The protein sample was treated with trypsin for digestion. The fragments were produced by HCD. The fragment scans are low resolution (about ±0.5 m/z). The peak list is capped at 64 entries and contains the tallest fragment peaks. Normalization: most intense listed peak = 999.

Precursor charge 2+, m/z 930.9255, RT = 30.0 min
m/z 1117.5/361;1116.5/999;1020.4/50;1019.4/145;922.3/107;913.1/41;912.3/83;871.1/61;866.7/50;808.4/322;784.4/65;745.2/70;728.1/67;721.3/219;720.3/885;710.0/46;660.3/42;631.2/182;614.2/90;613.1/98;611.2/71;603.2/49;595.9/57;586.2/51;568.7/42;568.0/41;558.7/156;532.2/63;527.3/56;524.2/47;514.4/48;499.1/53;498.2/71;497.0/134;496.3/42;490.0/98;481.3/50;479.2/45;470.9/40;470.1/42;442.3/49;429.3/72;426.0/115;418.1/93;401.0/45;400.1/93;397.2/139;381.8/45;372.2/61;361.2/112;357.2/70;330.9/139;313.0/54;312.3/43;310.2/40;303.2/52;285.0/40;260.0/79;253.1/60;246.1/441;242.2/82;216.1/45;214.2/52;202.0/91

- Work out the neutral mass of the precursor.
  Take the m/z, subtract 1.00728, multiply what remains by 2, and you get 1859.836 Da.

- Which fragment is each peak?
  246.1 y2 | 260.0 b3 | 313.0 b4-H2O | 330.9 b4 | 361.2 y3 | 400.1 b5-H2O | 418.1 b5 | 524.2 y4 | 532.2 b6 | 558.7 y10^2 | 603.2 a7 | 613.1 b7-H2O | 631.2 b7 | 720.3 y6 | 721.3 y6+i | 745.2 b8 | 1019.4 y9 | 1020.4 y9+i | 1116.5 y10 | 1117.5 y10+i

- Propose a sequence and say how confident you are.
  DSGASNVNPPSDPVYDAR
P(correct): 99%